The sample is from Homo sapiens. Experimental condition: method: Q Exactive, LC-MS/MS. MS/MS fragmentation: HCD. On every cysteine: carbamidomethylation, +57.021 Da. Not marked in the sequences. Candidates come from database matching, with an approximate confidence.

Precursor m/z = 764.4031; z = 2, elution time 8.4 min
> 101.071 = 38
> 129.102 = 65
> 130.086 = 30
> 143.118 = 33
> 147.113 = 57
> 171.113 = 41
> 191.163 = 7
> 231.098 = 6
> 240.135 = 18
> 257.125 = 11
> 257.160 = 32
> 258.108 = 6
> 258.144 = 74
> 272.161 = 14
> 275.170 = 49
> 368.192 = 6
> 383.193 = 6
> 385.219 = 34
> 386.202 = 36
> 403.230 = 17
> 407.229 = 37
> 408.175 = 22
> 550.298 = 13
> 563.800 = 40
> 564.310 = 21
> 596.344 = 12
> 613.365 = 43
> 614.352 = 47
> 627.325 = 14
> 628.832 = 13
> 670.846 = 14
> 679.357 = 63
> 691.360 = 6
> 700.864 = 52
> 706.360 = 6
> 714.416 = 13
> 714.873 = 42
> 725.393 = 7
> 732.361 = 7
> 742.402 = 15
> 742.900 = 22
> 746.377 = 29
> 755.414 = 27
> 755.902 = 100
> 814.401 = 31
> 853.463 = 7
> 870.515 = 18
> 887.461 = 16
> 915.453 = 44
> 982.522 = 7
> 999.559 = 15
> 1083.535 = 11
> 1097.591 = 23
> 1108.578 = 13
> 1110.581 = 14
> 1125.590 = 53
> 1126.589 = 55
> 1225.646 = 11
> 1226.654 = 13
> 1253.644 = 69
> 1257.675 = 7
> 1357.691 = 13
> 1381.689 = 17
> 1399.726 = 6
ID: VATEQERTPLQQK
Match confidence: 90%
Modified residues: none; Formula: C64H110N20O23; Error: -8.9 ppm; Backbone bonds with an ion: 11 of 12; From protein: Sarcoplasmic/endoplasmic reticulum calcium ATPase 2 (ATP2A2, P16615); Location: 240-252; Protein's organism: Homo sapiens; Order not shown by the fragments: P9-L10
Peak assignments: 101.071 -> imm(Q); 129.102 -> y1-H2O; 130.086 -> y1-NH3; 143.118 -> a2; 147.113 -> y1; 171.113 -> b2; 231.098 -> int(TE); 257.125 -> int(QQ); 257.160 -> y2-H2O; 258.108 -> int(EQ); 258.144 -> y2-NH3; 272.161 -> b3; 275.170 -> y2; 383.193 -> b4-H2O; 385.219 -> y3-H2O; 386.202 -> y3-NH3; 403.230 -> y3; 564.310 -> y9++; 596.344 -> y5-NH3; 613.365 -> y5; 627.325 -> b11++; 628.832 -> y10++; 670.846 -> y11-NH3++; 679.357 -> y11++; 691.360 -> b12++; 706.360 -> y12-NH3++; 714.416 -> y6; 714.873 -> y12++; 755.902 -> prec-NH3++; 814.401 -> b7; 870.515 -> y7; 887.461 -> a8; 915.453 -> b8; 982.522 -> y8-NH3; 999.559 -> y8; 1097.591 -> a10; 1110.581 -> y9-NH3; 1125.590 -> b10; 1126.589 -> b10 M+1; 1225.646 -> a11; 1226.654 -> a11 M+1; 1253.644 -> b11; 1357.691 -> y11; 1381.689 -> b12